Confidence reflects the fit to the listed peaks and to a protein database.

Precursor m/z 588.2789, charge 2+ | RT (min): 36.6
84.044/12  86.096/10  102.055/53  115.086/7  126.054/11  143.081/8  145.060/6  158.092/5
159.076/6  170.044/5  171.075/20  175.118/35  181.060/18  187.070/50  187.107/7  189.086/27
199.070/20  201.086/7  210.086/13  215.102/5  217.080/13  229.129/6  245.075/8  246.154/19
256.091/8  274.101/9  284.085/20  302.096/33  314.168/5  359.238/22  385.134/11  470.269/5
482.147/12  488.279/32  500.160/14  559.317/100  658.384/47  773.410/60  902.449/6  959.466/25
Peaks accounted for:
ion	m/z
imm. E-H2O	84.044
imm. L/I	86.096
a1	102.055
internal-SG	145.060
y1-NH3	158.092
internal-GE-CO	159.076
y1	175.118
internal-GE	187.070
internal-DV-CO	187.107
a2	189.086
b2-H2O	199.070
internal-AE	201.086
internal-DV	215.102
b2	217.080
y2-NH3	229.129
internal-ED	245.075
y2	246.154
b3-H2O	256.091
b3	274.101
internal-GED-H2O	284.085
internal-GED	302.096
internal-AEL	314.168
y3	359.238
b4-H2O	385.134
y4-H2O	470.269
y4	488.279
b5-H2O	500.160
y5	559.317
y6	658.384
y7	773.410
y8	902.449
y9	959.466
Possible sequences:
* ESGEDVAELAR: 99%
Modified residues: none
Mass error: -2.8 ppm
Intensity explained: 88%
Cleavages seen: 9 of 10
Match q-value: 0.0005
From protein: Glutamine-dependent NAD(+) synthetase (nadE, A0A0K2G9R3)
Protein positions: 374-384

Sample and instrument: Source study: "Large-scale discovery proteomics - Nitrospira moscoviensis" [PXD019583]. The sample was taken from Nitrospira moscoviensis. Recorded for this sample: run type: fraction series; strain: M-1; genome: NZ_CP011801.1; material: cells; medium: NOB mineral salts medium with nitrite; setting: membrane bioreactor, steady state; extract: soluble protein fraction, high pH reversed-phase fractionated; fraction: high pH fraction 1. The enzyme used for digestion was trypsin. Instrument for these spectra: Q Exactive.